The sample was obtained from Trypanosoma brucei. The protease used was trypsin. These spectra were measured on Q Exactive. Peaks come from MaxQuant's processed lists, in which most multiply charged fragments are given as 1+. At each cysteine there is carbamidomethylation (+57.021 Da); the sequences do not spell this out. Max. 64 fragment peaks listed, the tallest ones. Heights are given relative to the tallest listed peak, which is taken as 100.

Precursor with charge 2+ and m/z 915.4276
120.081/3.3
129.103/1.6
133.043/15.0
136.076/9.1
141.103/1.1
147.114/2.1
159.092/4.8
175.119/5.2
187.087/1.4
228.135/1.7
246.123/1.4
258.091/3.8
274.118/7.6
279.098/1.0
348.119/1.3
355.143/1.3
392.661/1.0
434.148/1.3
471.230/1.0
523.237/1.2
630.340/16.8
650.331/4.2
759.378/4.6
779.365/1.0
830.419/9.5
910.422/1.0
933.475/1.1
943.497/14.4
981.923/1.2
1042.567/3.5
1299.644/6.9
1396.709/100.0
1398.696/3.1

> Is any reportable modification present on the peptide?
No, there is none to report.

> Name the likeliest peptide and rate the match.
SWCPPCVLAEPMVQR 0.99

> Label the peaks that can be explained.
1396.71,y12
630.34,y5
133.04,immonium C(cam)
943.50,y8
830.42,y7
274.12,b2
1299.64,y11
175.12,y1
159.09,immonium W
759.38,y6
650.33,y11²⁺
258.09,int CP
1042.57,y9
228.14,int VQ
246.12,a2
434.15,b3
355.14,int CPP

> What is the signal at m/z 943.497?
m/z 943.497 is due to y8, that is, the last 8 residues (LAEPMVQR), charge 1+.

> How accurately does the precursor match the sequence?
The theoretical m/z is 915.4284, which gives an error of -0.9 ppm.

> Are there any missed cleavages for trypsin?
Missed cleavages: none.

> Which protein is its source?
acireductone dioxygenase (Fe(2+)-requiring) (Tb11.55.0024, Q386Z8), residues 242 to 256.